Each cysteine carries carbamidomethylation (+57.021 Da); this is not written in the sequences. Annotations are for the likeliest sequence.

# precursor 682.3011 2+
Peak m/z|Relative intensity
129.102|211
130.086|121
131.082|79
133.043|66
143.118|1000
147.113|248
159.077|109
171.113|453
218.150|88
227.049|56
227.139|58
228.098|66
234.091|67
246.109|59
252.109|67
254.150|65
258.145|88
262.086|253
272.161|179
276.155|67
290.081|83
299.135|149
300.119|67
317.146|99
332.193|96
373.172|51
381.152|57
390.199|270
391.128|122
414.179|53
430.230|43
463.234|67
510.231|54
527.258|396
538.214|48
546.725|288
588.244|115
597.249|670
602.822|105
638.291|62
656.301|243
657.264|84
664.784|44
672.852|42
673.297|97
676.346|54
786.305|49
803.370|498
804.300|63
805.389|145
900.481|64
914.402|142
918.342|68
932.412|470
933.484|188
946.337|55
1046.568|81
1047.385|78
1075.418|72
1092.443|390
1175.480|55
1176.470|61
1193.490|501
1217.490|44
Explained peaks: 129.10 = y1-18, 130.09 = y1-17, 133.04 = C(cam) immonium, 143.12 = a2, 147.11 = y1, 171.11 = b2, 234.09 = internal TC-28, 252.11 = internal HN, 254.15 = b3-18, 258.15 = y2-18, 262.09 = internal TC, 272.16 = b3, 276.16 = y2, 290.08 = internal CE, 373.17 = y3-17, 381.15 = internal EHN, 390.20 = y3, 391.13 = internal TCE, 414.18 = b4-18, 510.23 = y4-17, 527.26 = y4, 538.21 = y8-17(2+), 546.73 = y8(2+), 588.24 = y9-18(2+), 597.25 = y9(2+), 638.29 = y5-18, 656.30 = y5, 673.30 = precursor-18(2+), 803.37 = y6, 914.40 = y7-18, 932.41 = y7, 1075.42 = y8-17, 1092.44 = y8, 1175.48 = y9-18, 1176.47 = y9-17, 1193.49 = y9, 1217.49 = b10
Plausible peptides:
1. GITCEFEHNEK (prob. 99%)
Monoisotopic mass: 1362.5874 Da
Intensity explained: 78%
Cleavages seen: 9 of 10
Measured neutral mass: 1362.588 Da
Order not fixed by the main ion series: G1-I2
Looks chimeric with: SASALKENVMNAK/2 at m/z 681.86, with 159.08 = b2, 218.15 = y2, 246.11 = b3, 317.15 = b4, 332.19 = y3, 430.23 = b5, 463.23 = y4, 676.35 = y6, 805.39 = y7, 900.48 = b9, 933.48 = y8, 1046.57 = y9

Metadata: Species in the dataset: Sulfurospirillum multivorans and Sulfurospirillum cavolei NBRC 109482. The digesting enzyme was trypsin. Data were collected with HCD fragmentation on Orbitrap Fusion.